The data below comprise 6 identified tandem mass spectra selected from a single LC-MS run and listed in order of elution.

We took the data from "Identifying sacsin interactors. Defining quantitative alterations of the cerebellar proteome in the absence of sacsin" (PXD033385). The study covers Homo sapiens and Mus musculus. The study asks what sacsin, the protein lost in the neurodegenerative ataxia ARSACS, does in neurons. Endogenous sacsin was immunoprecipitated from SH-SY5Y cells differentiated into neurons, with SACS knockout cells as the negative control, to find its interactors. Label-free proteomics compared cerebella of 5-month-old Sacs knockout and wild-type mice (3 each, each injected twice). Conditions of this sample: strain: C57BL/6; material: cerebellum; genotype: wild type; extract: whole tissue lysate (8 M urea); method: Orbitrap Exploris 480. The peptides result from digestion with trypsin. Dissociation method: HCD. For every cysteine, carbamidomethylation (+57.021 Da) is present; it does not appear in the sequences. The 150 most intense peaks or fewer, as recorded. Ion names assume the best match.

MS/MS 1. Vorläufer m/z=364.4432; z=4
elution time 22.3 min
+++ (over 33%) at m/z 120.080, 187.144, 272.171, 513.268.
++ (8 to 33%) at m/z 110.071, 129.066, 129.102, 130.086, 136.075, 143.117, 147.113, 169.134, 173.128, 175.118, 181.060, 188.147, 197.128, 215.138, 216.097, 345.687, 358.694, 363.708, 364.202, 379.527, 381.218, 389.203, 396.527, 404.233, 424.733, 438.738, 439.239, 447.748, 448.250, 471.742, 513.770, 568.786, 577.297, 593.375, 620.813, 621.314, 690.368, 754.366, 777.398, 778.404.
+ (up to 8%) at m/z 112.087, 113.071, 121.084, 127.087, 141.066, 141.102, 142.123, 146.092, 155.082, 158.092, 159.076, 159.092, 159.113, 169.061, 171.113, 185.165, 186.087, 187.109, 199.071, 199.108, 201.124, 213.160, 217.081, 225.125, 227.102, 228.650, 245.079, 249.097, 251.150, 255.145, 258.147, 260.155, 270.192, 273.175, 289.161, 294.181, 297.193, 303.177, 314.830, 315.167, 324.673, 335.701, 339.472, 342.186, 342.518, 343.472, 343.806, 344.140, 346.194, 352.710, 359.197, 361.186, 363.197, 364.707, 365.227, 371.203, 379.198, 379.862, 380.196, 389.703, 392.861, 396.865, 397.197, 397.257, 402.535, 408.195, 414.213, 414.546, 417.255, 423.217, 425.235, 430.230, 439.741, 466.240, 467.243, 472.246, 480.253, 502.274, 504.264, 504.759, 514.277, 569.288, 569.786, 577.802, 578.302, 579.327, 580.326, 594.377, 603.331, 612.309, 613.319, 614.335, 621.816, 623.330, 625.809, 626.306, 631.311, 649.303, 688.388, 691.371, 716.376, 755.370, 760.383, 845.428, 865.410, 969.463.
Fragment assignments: 175.118 y1, 272.171 y2, 335.701 y5(2+), 404.233 y6(2+), 447.748 y7(2+), 513.268 y8(2+), 577.297 y9(2+), 620.813 y10(2+), 414.213 y10(3+), 215.138 b2, 430.230 b4, 158.092 y1-NH3, 255.145 y2-NH3, 438.738 y7-H2O(2+), 504.264 y8-H2O(2+), 568.786 y9-NH3(2+), 197.128 b2-H2O, 187.144 a2, 110.071 immonium H, 112.087 immonium R-NH3, 188.147 a2 iso1, 273.175 y2 iso1, 414.546 y10(3+) iso1, 439.239 y7-H2O(2+) iso1, 439.741 y7-H2O(2+) iso2, 448.250 y7(2+) iso1, 513.770 y8(2+) iso1, 514.277 y8(2+) iso2, 569.288 y9-NH3(2+) iso1, 569.786 y9-NH3(2+) iso2, 577.802 y9(2+) iso1, 578.302 y9(2+) iso2, 621.314 y10(2+) iso1, 621.816 y10(2+) iso2
Ranking:
1. TLSQMSHRLEPR [99%]

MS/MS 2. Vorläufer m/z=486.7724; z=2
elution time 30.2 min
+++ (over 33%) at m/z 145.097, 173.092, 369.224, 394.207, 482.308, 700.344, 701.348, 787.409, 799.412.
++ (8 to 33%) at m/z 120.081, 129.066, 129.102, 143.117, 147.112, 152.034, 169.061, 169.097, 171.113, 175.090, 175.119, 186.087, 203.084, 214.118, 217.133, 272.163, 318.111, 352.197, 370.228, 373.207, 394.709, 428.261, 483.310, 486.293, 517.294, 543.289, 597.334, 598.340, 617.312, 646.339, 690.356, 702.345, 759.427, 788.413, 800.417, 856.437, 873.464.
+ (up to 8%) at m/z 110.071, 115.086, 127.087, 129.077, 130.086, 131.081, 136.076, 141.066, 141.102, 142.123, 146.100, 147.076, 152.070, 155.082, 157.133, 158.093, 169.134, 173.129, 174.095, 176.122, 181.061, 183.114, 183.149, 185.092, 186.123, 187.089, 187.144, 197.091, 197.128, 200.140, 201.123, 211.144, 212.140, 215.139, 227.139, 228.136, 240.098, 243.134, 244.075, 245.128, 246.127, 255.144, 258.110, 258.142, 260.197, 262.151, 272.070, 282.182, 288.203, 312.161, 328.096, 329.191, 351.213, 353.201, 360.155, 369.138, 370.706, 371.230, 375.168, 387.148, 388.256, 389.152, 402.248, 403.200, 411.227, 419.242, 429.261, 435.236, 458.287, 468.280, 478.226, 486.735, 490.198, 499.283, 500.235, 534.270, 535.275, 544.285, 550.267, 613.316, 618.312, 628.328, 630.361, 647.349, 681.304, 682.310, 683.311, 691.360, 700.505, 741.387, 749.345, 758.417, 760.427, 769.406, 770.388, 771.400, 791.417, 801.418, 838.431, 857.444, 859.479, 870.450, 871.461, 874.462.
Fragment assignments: 147.112 y1, 260.197 y2, 388.256 y3, 517.294 y4, 646.339 y5, 759.427 y6, 873.464 y7, 214.118 b2, 129.102 y1-H2O, 130.086 y1-NH3, 499.283 y4-H2O, 628.328 y5-H2O, 856.437 y7-NH3, 197.091 b2-NH3, 186.123 a2, 760.427 y6 iso1, 857.444 y7-NH3 iso1, 874.462 y7 iso1
Ranking:
1. VNLEEQLK [90%]

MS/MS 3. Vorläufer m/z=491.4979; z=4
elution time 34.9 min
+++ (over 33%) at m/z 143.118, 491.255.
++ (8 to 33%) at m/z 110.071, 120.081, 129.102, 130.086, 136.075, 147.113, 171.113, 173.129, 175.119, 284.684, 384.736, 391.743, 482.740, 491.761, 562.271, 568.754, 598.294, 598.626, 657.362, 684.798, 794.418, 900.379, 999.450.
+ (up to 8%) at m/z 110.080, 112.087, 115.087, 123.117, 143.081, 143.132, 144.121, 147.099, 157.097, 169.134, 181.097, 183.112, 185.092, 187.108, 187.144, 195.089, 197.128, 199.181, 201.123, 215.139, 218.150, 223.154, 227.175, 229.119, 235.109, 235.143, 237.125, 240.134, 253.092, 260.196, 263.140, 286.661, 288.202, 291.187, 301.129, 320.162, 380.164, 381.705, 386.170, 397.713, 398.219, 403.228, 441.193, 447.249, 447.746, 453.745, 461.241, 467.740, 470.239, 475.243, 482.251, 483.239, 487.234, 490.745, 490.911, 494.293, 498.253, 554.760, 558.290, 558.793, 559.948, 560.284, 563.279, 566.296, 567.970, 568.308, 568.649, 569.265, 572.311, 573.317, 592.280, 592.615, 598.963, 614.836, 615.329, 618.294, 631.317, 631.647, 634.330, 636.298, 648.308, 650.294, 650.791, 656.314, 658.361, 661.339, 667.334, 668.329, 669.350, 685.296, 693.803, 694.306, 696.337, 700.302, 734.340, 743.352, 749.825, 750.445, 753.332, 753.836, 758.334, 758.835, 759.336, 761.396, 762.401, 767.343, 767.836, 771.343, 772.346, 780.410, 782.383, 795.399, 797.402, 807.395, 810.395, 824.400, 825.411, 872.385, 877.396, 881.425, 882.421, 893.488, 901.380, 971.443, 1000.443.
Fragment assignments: 147.113 y1, 260.196 y2, 494.293 y4, 657.362 y5, 794.418 y6, 397.713 y6(2+), 893.488 y7, 447.249 y7(2+), 668.329 y12(2+), 559.948 y15(3+), 598.294 y16(3+), 631.317 y17(3+), 171.113 b2, 129.102 y1-H2O, 130.086 y1-NH3, 143.118 a2, 487.234 prec-NH3(4+), 110.071 immonium H, 112.087 immonium R-NH3, 120.081 immonium F, 136.075 immonium Y, 144.121 a2 iso1, 398.219 y6(2+) iso1, 560.284 y15(3+) iso1, 598.626 y16(3+) iso1, 598.963 y16(3+) iso2, 631.647 y17(3+) iso1, 658.361 y5 iso1
Ranking:
1. AVDADRGANAEVHYSFLK [99%]

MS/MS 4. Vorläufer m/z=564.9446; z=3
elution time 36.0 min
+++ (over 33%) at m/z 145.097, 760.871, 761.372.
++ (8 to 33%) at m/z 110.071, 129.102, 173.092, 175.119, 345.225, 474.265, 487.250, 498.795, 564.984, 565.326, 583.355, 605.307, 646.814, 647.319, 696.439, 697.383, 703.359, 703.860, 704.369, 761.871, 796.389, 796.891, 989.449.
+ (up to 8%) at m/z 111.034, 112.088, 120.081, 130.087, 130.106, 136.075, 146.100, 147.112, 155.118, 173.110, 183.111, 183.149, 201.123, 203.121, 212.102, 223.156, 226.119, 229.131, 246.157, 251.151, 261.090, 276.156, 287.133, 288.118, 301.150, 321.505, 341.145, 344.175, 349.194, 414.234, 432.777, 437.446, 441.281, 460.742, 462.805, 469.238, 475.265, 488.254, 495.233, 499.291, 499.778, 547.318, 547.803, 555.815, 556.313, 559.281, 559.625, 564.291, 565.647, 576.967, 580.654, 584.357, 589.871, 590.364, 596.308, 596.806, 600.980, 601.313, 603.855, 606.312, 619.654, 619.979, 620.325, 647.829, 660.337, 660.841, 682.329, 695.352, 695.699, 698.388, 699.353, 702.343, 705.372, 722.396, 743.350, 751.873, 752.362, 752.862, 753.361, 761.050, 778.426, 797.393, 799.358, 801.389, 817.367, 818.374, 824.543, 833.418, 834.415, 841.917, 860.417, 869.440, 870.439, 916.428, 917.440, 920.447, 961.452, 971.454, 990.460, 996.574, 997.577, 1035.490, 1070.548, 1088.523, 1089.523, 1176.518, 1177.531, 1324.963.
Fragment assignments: 175.119 y1, 246.157 y2, 345.225 y3, 474.265 y4, 605.307 y5, 833.418 y7, 920.447 y8, 1035.490 y9, 646.814 y11(2+), 703.359 y12(2+), 469.238 y12(3+), 760.871 y13(2+), 796.389 y14(2+), 173.092 b2, 288.118 b3, 860.417 b8, 989.449 b9, 495.233 b9(2+), 1088.523 b10, 229.131 y2-NH3, 344.175 y6-NH3(2+), 751.873 y13-H2O(2+), 752.362 y13-NH3(2+), 971.454 b9-H2O, 145.097 a2, 961.452 a9, 261.090 internal-ME, 112.088 immonium R-NH3, 146.100 a2 iso1, 475.265 y4 iso1, 606.312 y5 iso1, 647.319 y11(2+) iso1, 703.860 y12(2+) iso1, 752.862 y13-NH3(2+) iso1, 753.361 y13-NH3(2+) iso2, 761.372 y13(2+) iso1, 761.871 y13(2+) iso2, 796.891 y14(2+) iso1, 797.393 y14(2+) iso2, 834.415 y7 iso1, 990.460 b9 iso1, 1089.523 b10 iso1
Ranking:
1. TADLTRDSEVMEVAR [99%]
Another precursor seems to contribute: VRLVDIKGDPIPNEK, charge 3, m/z 564.99; its peaks: 147.112 y1, 276.156 y2, 487.250 y4, 583.355 b5, 696.439 b6, 697.383 y6, 869.440 y8

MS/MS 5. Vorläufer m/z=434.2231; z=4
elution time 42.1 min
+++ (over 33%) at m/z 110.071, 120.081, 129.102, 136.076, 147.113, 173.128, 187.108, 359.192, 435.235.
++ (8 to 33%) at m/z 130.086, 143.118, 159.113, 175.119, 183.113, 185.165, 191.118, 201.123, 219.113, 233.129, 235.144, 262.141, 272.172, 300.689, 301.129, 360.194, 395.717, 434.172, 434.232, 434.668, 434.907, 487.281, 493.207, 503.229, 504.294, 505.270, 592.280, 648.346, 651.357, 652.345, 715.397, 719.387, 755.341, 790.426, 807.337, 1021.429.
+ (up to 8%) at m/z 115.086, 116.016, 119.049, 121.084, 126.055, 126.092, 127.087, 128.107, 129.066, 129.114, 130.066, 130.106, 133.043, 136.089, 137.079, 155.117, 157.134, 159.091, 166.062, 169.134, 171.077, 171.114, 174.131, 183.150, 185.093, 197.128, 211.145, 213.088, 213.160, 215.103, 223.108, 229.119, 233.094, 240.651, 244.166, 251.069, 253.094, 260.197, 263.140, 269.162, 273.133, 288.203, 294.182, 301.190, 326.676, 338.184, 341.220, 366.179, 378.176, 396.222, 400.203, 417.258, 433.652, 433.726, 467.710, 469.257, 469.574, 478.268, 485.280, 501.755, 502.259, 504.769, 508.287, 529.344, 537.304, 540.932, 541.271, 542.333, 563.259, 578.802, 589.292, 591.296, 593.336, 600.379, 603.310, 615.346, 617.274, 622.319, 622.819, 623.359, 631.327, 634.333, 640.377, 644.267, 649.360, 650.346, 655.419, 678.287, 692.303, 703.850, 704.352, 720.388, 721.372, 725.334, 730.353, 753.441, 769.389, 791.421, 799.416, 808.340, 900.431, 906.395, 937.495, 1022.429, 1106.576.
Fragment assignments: 147.113 y1, 262.141 y2, 359.192 y3, 487.281 y4, 600.379 y5, 300.689 y5(2+), 715.397 y6, 1106.576 y9, 622.319 y10(2+), 703.850 y11(2+), 469.574 y11(3+), 540.932 y13(3+), 229.119 b2, 129.102 y1-H2O, 130.086 y1-NH3, 235.144 y4-H2O(2+), 201.123 a2, 563.259 internal-VYHY, 110.071 immonium H, 136.076 immonium Y, 137.079 immonium Y iso1, 301.190 y5(2+) iso1, 360.194 y3 iso1, 541.271 y13(3+) iso1, 622.819 y10(2+) iso1, 704.352 y11(2+) iso1
Ranking:
1. IDVYHYEVDIKPDK [99%]

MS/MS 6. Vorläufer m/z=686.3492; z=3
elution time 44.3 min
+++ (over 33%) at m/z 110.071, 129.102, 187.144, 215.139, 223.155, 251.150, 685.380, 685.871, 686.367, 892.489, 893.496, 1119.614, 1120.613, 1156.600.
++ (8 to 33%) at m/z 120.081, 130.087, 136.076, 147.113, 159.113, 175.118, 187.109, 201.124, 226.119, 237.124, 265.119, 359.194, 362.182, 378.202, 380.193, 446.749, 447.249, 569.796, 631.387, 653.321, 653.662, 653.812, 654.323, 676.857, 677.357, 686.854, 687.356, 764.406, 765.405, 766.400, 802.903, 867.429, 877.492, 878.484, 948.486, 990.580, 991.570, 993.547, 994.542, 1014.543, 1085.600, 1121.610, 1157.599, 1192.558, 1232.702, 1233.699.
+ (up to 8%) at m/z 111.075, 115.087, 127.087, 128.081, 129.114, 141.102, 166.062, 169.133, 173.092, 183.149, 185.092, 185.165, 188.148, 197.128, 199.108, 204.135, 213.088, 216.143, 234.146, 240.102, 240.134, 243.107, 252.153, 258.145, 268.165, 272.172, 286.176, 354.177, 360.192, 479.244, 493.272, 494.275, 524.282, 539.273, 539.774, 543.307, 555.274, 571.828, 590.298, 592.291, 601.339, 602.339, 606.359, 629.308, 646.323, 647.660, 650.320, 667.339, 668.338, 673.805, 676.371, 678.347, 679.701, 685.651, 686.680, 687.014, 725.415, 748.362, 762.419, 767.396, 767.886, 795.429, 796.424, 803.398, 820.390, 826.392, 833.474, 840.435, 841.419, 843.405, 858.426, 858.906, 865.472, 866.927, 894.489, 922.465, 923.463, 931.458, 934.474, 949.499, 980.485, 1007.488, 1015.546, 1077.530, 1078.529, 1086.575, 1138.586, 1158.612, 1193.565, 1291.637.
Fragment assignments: 147.113 y1, 631.387 y5, 762.419 y6, 833.474 y7, 948.486 y8, 1077.530 y9, 539.273 y9(2+), 1192.558 y10, 1291.637 y11, 646.323 y11(2+), 802.903 y14(2+), 866.927 y15(2+), 197.128 b2, 524.282 b5, 653.321 b6, 865.472 b8, 980.485 b9, 129.102 y1-H2O, 130.087 y1-NH3, 931.458 y8-NH3, 858.426 y15-NH3(2+), 922.465 y16-NH3(2+), 169.133 a2, 129.114 immonium R, 539.774 y9(2+) iso1, 654.323 b6 iso1, 803.398 y14(2+) iso1, 867.429 y15(2+) iso1, 1078.529 y9 iso1, 1193.565 y10 iso1
Ranking:
1. VPQQAELVDEDAMSQIRK [90%]
Another precursor seems to contribute: HLEIIYAINQR, charge 2, m/z 685.38; its peaks: 175.118 y1, 251.150 b2, 380.193 b3, 493.272 b4, 601.339 y5, 606.359 b5, 764.406 y6, 877.492 y7, 1119.614 y9, 1232.702 y10